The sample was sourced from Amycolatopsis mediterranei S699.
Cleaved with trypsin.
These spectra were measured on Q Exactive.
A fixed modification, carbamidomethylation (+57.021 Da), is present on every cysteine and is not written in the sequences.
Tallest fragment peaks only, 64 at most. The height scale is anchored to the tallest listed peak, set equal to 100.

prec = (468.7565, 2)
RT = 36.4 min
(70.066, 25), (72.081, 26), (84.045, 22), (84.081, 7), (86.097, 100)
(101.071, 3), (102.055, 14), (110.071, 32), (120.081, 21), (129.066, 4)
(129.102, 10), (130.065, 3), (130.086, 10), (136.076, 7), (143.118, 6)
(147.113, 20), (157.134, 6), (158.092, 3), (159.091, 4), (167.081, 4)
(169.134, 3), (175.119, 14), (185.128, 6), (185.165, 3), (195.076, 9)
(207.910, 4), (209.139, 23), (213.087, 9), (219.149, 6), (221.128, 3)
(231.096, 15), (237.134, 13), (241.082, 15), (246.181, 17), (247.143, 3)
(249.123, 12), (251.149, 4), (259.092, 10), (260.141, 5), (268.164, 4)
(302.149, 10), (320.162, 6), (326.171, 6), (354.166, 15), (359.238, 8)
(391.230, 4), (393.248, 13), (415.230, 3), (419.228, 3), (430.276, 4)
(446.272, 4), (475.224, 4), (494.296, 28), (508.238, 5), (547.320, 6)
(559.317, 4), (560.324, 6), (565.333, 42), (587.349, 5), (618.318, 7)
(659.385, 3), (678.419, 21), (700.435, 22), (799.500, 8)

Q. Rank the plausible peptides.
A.
- EELATFVK - almost certain, 99%

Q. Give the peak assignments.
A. y1 at 147.113, y2 at 246.181, y3 at 393.248, y4 at 494.296, y5 at 565.333, y6 at 678.419, b2 at 259.092, y1-H2O at 129.102, y1-NH3 at 130.086, y5-H2O at 547.320, b2-H2O at 241.082, b3-H2O at 354.166, a1 at 102.055, a2 at 231.096, int LA-CO at 157.134, int LA at 185.128, int FV-CO at 219.149, int TF-CO at 221.128, int FV at 247.143, int TF at 249.123, int ATF-H2O at 302.149, int ATF at 320.162, int ATFV at 419.228, immonium V at 72.081, immonium E-H2O at 84.045, immonium K-NH3 at 84.081, immonium L/I at 86.097, immonium F at 120.081
Likely co-fragmented peptide: HVLLDIAR (2+), giving y1 at 175.119, b2 at 237.134, y3 at 359.238, y5 at 587.349, y6 at 700.435, y7 at 799.500